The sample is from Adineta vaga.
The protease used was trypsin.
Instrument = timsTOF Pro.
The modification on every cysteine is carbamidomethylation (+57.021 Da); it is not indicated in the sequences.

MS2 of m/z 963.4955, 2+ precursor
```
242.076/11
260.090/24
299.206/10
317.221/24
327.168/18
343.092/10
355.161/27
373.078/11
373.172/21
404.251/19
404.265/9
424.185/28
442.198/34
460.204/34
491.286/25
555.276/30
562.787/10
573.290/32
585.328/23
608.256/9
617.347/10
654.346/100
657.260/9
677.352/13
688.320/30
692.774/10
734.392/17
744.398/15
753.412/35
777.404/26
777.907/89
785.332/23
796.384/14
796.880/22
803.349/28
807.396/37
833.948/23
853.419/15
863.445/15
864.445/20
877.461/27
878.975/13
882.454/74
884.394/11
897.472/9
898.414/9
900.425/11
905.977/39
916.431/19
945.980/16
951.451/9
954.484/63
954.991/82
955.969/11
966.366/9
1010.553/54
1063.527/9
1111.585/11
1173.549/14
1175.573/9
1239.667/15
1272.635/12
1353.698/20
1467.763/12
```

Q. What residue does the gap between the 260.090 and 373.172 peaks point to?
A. A residue mass of 113.084, that of leucine or isoleucine (L/I), matches the observed gap of 113.082.

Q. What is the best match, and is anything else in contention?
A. {"DGSISLDDLKEVYSSLGK": "99%"}

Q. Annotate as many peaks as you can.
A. 317.221 -> y3+; 404.251 -> y4+; 491.286 -> y5+; 654.346 -> y6+; 753.412 -> y7+; 882.454 -> y8+; 1010.553 -> y9+; 1353.698 -> y12+; 677.352 -> y12++; 777.404 -> y14++; 833.948 -> y15++; 877.461 -> y16++; 905.977 -> y17++; 260.090 -> b3+; 373.172 -> b4+; 460.204 -> b5+; 573.290 -> b6+; 688.320 -> b7+; 803.349 -> b8+; 916.431 -> b9+; 1173.549 -> b11+; 1272.635 -> b12+; 864.445 -> y8-H2O+; 897.472 -> y17-NH3++; 242.076 -> b3-H2O+; 355.161 -> b4-H2O+; 442.198 -> b5-H2O+; 555.276 -> b6-H2O+; 785.332 -> b8-H2O+; 898.414 -> b9-H2O+; 796.384 -> b15-H2O++; 796.880 -> b15-NH3++; 853.419 -> b16-NH3++; 954.484 -> precursor-H2O++; 954.991 -> precursor-NH3++

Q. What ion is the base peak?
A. The signal at m/z 654.346 is annotated y6+: the last 6 residues (YSSLGK), charge 1+.

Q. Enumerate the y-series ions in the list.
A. y3, y4, y5, y6, y7, y8, y9, y12, y14, y15, y16 and y17.

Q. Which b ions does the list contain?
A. b3, b4, b5, b6, b7, b8, b9, b11 and b12.